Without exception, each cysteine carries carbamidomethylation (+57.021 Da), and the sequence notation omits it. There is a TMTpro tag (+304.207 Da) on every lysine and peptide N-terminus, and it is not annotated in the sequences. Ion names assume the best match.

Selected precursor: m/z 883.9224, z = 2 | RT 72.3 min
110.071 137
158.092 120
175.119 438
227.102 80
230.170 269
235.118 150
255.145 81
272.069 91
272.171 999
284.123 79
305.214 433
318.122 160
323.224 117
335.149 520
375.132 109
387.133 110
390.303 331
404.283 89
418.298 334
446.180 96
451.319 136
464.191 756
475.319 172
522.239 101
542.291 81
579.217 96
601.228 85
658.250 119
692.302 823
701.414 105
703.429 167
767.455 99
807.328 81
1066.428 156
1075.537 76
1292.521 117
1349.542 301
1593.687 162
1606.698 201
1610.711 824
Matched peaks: [(692.30, "y5"), (464.19, "y3"), (335.15, "y2"), (175.12, "y1"), (305.21, "cleaved tag"), (418.30, "b1"), (390.30, "a1"), (1349.54, "y11"), (475.32, "b2"), (318.12, "y2-NH3"), (1066.43, "y8"), (158.09, "y1-NH3"), (1292.52, "y10"), (387.13, "int. PEC"), (375.13, "int. CVD"), (701.41, "b4"), (579.22, "y4"), (446.18, "y3-H2O"), (601.23, "int. PECVD"), (807.33, "y6"), (227.10, "int. PE"), (284.12, "int. GPE"), (1075.54, "b7")]
Peptide matches: {"IGPECVDIDECR": "confident"}
Formula: C66[13C]7H120N18[15N]2O26S2; Theoretical neutral mass: 1765.8300 Da; Mass error: +0.2 ppm; From protein: EGF-containing fibulin-like extracellular matrix protein 2 (Efemp2, Q9WVJ9); Neutral mass: 1765.830 Da

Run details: Taxon: Mus musculus. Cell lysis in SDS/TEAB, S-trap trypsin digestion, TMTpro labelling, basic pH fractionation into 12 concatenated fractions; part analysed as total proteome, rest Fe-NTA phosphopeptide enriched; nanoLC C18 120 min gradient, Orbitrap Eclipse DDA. Sample conditions: material: chondrocytes; extract: total protein (unenriched); fraction: 01. Protein cleavage by trypsin.